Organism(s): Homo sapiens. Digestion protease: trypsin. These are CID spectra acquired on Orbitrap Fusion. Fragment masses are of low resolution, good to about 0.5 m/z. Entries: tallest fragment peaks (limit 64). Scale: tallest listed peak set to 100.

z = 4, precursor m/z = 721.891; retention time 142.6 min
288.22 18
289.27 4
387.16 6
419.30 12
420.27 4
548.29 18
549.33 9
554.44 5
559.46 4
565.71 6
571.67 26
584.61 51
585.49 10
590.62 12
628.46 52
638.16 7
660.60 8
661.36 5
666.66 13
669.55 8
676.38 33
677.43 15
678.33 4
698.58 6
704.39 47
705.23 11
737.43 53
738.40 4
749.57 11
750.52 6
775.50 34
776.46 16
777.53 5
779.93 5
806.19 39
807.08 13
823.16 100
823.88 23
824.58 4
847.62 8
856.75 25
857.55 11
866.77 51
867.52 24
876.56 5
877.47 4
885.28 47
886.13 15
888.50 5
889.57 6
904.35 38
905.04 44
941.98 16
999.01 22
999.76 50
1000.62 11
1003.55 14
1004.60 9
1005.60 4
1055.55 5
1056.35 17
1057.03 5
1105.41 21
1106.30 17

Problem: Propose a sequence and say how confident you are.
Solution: (tmtpro)-LQVEHPVTEC(cam)ITGLDLVQEMIR
Reliability: 99%

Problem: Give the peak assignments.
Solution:
823.16,y21+++
628.46,b3-NH3
885.28,b13++
704.39,y18+++
806.19,b11++
775.50,y6
676.38,y5
856.75,b12++
999.01,b15++
1105.41,b17++
548.29,y4
288.22,y2
1056.35,y18++
776.46,y6 isotope
941.98,b14++
677.43,y5 isotope
1003.55,y8
419.30,y3
749.57,b10++
1004.60,y8 isotope
549.33,y4 isotope
847.62,b12-H2O++
669.55,b9++
638.16,y11++
889.57,y15++
554.44,b7++
1055.55,b16++
888.50,y7
420.27,y3 isotope

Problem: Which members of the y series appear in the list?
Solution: y2, y3, y4, y5, y6, y7, y8, y11, y15, y18 and y21.